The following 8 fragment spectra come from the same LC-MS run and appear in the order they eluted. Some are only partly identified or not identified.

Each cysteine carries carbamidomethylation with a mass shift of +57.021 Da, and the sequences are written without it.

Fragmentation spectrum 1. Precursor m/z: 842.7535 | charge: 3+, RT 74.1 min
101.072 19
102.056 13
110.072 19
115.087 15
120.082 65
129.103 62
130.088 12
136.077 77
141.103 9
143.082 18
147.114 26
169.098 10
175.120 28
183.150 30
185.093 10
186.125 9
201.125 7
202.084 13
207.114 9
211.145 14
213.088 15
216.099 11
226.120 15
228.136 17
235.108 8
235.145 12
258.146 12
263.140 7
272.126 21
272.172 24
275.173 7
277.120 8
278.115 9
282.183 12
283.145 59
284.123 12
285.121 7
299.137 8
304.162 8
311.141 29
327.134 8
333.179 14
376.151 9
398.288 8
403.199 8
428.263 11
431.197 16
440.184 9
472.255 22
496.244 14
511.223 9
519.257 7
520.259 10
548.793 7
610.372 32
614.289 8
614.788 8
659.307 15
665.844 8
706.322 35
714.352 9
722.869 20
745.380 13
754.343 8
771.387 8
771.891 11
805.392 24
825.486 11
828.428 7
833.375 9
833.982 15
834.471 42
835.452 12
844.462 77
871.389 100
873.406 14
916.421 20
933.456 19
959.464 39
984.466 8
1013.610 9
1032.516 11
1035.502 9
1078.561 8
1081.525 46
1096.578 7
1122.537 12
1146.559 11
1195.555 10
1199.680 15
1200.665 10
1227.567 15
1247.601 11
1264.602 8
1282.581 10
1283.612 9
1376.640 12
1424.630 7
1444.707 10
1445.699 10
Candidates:
1) IKRPDPSSQSFSNPIPDYYGEK via the M+1 peak	very high
Fragment annotation: 101.072 is imm(Q) | 102.056 is imm(E) | 120.082 is imm(F) | 129.103 is y1-18 | 130.088 is y1-17 | 136.077 is imm(Y) | 147.114 is y1 | 258.146 is y2-18 | 272.126 is internal PSS | 299.137 is internal SNP | 333.179 is y3 | 376.151 is internal PDY | 398.288 is b3 | 496.244 is y4 | 548.793 is b10^2 | 610.372 is b5 | 659.307 is y5 | 665.844 is b12^2 | 714.352 is b13-17^2 | 722.869 is b13^2 | 771.387 is b14^2 | 771.891 is b14^2 M+1 | 871.389 is y7 | 984.466 is y8 | 1078.561 is b10-18 | 1081.525 is y9 | 1096.578 is b10 | 1195.555 is y10 | 1264.602 is y11-18 | 1444.707 is b13 | 1445.699 is b13 M+1

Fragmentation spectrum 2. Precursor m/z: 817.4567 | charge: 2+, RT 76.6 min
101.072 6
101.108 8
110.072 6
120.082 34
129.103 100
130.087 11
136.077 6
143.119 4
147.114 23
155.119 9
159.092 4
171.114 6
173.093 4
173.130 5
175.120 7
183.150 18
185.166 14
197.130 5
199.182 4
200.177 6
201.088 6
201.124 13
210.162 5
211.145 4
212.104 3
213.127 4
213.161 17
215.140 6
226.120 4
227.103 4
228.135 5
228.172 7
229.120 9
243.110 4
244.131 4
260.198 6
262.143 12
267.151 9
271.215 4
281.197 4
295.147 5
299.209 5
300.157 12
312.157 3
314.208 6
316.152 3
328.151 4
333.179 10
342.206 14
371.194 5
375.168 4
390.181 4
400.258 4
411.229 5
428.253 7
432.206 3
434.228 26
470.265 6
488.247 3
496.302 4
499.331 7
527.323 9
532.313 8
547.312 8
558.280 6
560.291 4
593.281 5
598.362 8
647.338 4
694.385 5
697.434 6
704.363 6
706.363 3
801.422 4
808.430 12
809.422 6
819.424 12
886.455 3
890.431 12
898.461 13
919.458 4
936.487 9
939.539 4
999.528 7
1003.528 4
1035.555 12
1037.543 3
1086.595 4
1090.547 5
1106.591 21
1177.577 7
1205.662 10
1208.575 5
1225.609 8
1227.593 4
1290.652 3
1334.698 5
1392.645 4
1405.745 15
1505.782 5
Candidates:
1) KVAEVAVQNFITADK via the M+1 peak	very high
Fragment annotation: 101.072 is imm(Q) | 101.108 is a1 | 120.082 is imm(F) | 129.103 is y1-18 | 130.087 is y1-17 | 147.114 is y1 | 200.177 is a2 | 210.162 is b2-18 | 211.145 is b2-17 | 228.172 is b2 | 244.131 is y2-18 | 262.143 is y2 | 271.215 is a3 | 281.197 is b3-18 | 299.209 is b3 | 300.157 is internal VAE | 316.152 is y3-17 | 333.179 is y3 | 371.194 is internal AEVA | 390.181 is internal QNF | 400.258 is a4 | 411.229 is b4-17 | 428.253 is b4 | 434.228 is y4 | 470.265 is b9^2 | 499.331 is a5 | 527.323 is b5 | 547.312 is y5 | 598.362 is b6 | 694.385 is y6 | 697.434 is b7 | 808.430 is y7 | 919.458 is y8-17 | 936.487 is y8 | 939.539 is b9 | 1035.555 is y9 | 1086.595 is b10 | 1106.591 is y10 | 1205.662 is y11 | 1334.698 is y12 | 1405.745 is y13

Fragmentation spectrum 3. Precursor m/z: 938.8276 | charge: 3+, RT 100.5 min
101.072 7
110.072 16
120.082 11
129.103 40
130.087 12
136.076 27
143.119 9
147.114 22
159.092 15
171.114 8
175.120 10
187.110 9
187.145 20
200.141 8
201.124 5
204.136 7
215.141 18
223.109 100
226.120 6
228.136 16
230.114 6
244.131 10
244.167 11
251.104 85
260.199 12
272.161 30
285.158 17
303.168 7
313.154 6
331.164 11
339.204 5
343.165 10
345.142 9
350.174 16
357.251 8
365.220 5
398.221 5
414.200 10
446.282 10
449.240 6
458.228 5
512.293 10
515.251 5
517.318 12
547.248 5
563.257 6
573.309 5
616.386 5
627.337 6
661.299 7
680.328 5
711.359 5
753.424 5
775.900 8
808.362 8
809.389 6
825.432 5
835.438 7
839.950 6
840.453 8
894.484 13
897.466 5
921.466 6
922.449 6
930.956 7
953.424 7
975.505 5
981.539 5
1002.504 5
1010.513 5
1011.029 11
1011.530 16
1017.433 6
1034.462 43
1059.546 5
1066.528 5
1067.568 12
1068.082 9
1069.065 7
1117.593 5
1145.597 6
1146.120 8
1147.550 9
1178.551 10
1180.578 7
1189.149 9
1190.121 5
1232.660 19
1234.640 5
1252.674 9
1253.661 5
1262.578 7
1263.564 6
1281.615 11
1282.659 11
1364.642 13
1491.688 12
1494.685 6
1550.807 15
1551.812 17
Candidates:
1) SYVSSGVINLDKPSNPSSHEVVAWIK via the M+1 peak	very high
Fragment annotation: 110.072 is imm(H) | 129.103 is y1-18 | 130.087 is y1-17 | 136.076 is imm(Y) | 147.114 is y1 | 159.092 is imm(W) | 223.109 is a2 | 226.120 is internal SGV-18 | 244.131 is internal SGV | 251.104 is b2 | 260.199 is y2 | 331.164 is internal VSSG | 343.165 is internal NLD | 350.174 is b3 | 446.282 is y3 | 517.318 is y4 | 563.257 is b6-18 | 616.386 is y5 | 680.328 is b7 | 775.900 is y14^2 | 839.950 is y15^2 | 840.453 is y15^2 M+1 | 897.466 is y16^2 | 981.539 is y8 | 1002.504 is y18-17^2 | 1011.029 is y18^2 | 1011.530 is y18^2 M+1 | 1067.568 is y19^2 | 1145.597 is y21^2 | 1189.149 is y22^2 | 1232.660 is y23^2 | 1234.640 is y11-18 | 1252.674 is y11 | 1550.807 is y14 | 1551.812 is y14 M+1

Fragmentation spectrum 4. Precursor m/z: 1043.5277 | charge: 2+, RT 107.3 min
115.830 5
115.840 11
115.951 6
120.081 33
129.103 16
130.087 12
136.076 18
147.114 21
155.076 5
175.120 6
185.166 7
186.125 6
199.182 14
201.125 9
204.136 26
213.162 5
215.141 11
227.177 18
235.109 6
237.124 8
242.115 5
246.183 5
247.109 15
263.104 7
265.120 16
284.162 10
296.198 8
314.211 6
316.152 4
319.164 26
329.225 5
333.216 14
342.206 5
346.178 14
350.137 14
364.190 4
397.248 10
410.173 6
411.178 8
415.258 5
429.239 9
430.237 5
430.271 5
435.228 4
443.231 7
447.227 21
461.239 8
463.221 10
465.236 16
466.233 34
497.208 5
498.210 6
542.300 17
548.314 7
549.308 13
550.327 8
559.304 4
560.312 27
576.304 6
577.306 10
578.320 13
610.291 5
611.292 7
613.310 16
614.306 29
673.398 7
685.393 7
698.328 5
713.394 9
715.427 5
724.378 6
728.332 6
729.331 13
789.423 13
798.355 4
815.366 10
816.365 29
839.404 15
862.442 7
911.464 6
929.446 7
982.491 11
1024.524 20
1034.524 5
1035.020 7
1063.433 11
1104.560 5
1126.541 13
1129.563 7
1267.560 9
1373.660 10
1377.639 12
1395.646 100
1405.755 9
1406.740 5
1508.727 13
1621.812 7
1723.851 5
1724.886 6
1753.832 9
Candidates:
1) YTVTLIPGDGAGQEITDSVK, carrying a sodium ion in place of a proton (+21.982 Da) at an undetermined site	low
Fragment annotation: 129.103 is y1-18 | 130.087 is y1-17 | 136.076 is imm(Y) | 147.114 is y1 | 237.124 is a2 | 246.183 is y2 | 247.109 is b2-18 | 265.120 is b2 | 296.198 is internal VTL-18 | 314.211 is internal VTL | 333.216 is y3 | 346.178 is b3-18 | 364.190 is b3 | 415.258 is internal TVTL | 430.237 is y4-18 | 447.227 is b4-18 | 465.236 is b4 | 550.327 is a5 | 560.312 is b5-18 | 578.320 is b5 | 673.398 is b6-18 | 698.328 is y14^2 | 911.464 is y18^2 | 982.491 is b9 | 1034.524 is precursor-18^2 | 1035.020 is precursor-17^2 | 1104.560 is y11 | 1377.639 is y14-18 | 1395.646 is y14 | 1508.727 is y15 | 1621.812 is y16 | 1753.832 is b17

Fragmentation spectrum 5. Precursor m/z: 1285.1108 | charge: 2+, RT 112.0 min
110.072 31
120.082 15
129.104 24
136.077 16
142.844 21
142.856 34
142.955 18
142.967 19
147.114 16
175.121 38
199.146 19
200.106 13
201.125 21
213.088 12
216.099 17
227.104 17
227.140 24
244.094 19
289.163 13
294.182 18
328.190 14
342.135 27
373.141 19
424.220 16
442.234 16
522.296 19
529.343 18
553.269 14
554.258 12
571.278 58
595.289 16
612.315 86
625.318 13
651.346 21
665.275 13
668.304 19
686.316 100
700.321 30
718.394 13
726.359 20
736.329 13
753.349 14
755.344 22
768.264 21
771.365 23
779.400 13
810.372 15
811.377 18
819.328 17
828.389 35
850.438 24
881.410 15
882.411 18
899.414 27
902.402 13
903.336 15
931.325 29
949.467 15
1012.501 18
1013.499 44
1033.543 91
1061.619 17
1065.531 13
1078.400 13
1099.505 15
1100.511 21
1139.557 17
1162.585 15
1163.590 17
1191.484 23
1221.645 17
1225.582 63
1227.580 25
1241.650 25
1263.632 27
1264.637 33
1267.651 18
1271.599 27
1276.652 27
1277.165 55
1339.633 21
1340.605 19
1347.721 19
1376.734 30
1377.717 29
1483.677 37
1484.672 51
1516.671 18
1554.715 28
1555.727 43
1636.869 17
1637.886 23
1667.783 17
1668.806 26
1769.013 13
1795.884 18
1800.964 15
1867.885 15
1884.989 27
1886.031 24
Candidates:
1) CEPEDHYFLLTEPPLNPPENR via the M+2 peak	very high
Fragment annotation: 110.072 is imm(H) | 120.082 is imm(F) | 136.077 is imm(Y) | 175.121 is y1 | 289.163 is y2 | 595.289 is y5-17 | 612.315 is y5 | 726.359 is y6 | 768.264 is b6 | 903.336 is a7 | 931.325 is b7 | 1033.543 is y9 | 1078.400 is b8 | 1139.557 is y19^2 | 1162.585 is y10 | 1163.590 is y10 M+1 | 1191.484 is b9 | 1263.632 is y11 | 1264.637 is y11 M+1 | 1376.734 is y12 | 1516.671 is b12-18 | 1636.869 is y14 | 1637.886 is y14 M+1

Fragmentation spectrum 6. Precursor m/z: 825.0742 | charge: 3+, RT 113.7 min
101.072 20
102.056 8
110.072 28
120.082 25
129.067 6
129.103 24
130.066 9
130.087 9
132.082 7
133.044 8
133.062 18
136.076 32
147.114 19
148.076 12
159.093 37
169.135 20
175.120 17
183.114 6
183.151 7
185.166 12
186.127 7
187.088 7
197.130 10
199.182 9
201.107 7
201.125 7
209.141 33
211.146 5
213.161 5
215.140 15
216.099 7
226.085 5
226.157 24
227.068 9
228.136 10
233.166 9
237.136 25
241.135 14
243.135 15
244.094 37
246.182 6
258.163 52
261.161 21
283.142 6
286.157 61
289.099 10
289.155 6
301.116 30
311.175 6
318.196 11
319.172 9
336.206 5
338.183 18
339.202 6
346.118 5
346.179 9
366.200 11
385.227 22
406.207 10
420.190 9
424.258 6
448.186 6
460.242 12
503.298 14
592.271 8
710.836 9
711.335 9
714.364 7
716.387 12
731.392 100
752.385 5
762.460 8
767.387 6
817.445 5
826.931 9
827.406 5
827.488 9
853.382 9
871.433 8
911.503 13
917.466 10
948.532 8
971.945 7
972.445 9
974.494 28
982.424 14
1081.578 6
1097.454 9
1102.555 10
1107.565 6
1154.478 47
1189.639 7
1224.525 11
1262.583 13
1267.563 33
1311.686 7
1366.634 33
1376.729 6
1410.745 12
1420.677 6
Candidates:
1) DQGFPKPTPIQCQGWPMALSGR via the M+2 peak	high
Fragment annotation: 101.072 is imm(Q) | 120.082 is imm(F) | 133.044 is imm(C(cam)) | 159.093 is imm(W) | 175.120 is y1 | 216.099 is a2 | 226.085 is b2-18 | 227.068 is b2-17 | 244.094 is b2 | 301.116 is b3 | 319.172 is y3 | 339.202 is internal PIQ | 346.118 is internal CQG | 366.200 is y7^2 | 420.190 is a4 | 424.258 is internal PKPT | 448.186 is b4 | 503.298 is y5 | 714.364 is y7-17 | 731.392 is y7 | 752.385 is b7-18 | 871.433 is b8 | 917.466 is y8 | 974.494 is y9 | 1081.578 is b10 | 1102.555 is y10 | 1262.583 is y11

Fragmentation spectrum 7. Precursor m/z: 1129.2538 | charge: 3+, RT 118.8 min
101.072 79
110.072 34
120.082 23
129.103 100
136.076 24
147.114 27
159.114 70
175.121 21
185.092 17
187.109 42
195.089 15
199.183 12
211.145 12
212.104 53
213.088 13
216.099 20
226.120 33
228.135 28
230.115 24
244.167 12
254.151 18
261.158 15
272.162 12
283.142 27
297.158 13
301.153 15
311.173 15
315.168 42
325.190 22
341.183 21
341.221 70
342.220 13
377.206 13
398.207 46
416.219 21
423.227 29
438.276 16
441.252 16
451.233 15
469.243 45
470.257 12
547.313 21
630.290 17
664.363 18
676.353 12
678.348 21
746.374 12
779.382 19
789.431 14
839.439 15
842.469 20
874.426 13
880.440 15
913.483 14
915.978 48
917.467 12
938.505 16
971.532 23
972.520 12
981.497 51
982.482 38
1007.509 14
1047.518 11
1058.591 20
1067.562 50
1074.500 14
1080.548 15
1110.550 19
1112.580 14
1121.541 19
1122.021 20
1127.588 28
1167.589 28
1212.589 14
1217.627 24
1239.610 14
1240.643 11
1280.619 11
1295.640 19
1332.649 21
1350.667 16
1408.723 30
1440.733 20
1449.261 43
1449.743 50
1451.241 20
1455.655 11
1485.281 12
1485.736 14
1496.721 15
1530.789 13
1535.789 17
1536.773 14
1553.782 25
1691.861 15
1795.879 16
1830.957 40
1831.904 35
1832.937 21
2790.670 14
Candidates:
1) SVQTAPQVLYSHIEPPLDIQSVTTTTNTTNK via the M+2 peak	moderate
2) SVQTAPQ[Deamidated]VLYSHIEPPLDIQSVTTTTNTTNK via the M+1 peak	very low
Fragment annotation under the best match: 101.072 is imm(Q) | 110.072 is imm(H) | 129.103 is y1-18 | 136.076 is imm(Y) | 147.114 is y1 | 159.114 is a2 | 187.109 is b2 | 261.158 is y2 | 283.142 is internal QTA-18 | 297.158 is b3-18 | 301.153 is internal QTA | 315.168 is b3 | 325.190 is internal PQV | 341.221 is internal QVL | 398.207 is b4-18 | 416.219 is b4 | 423.227 is internal PPLD | 438.276 is internal PQVL | 469.243 is b5-18 | 678.348 is y6 | 779.382 is y7 | 880.440 is y8 | 915.978 is y17^2 | 981.497 is y9 | 1080.548 is y10 | 1167.589 is y11 | 1295.640 is y12 | 1408.723 is y13 | 1440.733 is y26-17^2 | 1449.261 is y26^2 | 1535.789 is b14-18 | 1536.773 is b14-17 | 1553.782 is b14 | 1830.957 is y17

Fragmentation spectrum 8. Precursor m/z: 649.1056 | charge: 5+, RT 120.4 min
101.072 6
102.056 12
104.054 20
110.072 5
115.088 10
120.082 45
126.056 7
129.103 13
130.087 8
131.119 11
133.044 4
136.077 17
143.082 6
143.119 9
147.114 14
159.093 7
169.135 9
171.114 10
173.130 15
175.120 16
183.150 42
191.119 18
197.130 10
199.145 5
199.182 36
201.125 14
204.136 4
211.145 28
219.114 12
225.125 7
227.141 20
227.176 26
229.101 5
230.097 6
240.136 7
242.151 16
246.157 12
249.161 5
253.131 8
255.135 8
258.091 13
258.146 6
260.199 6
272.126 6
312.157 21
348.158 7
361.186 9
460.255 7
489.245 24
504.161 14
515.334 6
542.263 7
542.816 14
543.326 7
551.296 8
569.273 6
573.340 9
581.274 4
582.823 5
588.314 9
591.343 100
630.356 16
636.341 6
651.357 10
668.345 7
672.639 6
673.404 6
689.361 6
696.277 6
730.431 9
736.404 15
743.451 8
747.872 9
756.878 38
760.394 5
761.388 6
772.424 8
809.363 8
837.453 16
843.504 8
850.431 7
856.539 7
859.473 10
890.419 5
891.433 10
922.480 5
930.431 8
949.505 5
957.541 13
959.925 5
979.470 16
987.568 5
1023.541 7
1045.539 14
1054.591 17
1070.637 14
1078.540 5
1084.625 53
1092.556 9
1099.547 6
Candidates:
1) GEGHWEILGIMPCMDPPRDDTAATVNEAR via the M+3 peak	very high
Fragment annotation: 102.056 is imm(E) | 104.054 is imm(M) | 110.072 is imm(H) | 133.044 is imm(C(cam)) | 159.093 is imm(W) | 175.120 is y1 | 246.157 is y2 | 489.245 is y4 | 588.314 is y5 | 672.639 is y18^3 | 689.361 is y6 | 696.277 is b6 | 747.872 is y14-18^2 | 756.878 is y14^2 | 760.394 is y7 | 809.363 is b7 | 891.433 is y24^3 | 959.925 is y17^2 | 979.470 is b9 | 1092.556 is b10

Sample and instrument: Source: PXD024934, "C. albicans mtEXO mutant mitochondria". In terms of species, the sample is from Candida albicans. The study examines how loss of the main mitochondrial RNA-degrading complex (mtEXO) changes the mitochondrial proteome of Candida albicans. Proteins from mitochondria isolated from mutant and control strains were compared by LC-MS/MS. Sample conditions: material: isolated mitochondria; extract: FASP trypsin digest. Peptides were produced with trypsin as the protease. These are HCD spectra acquired on LTQ Orbitrap Elite.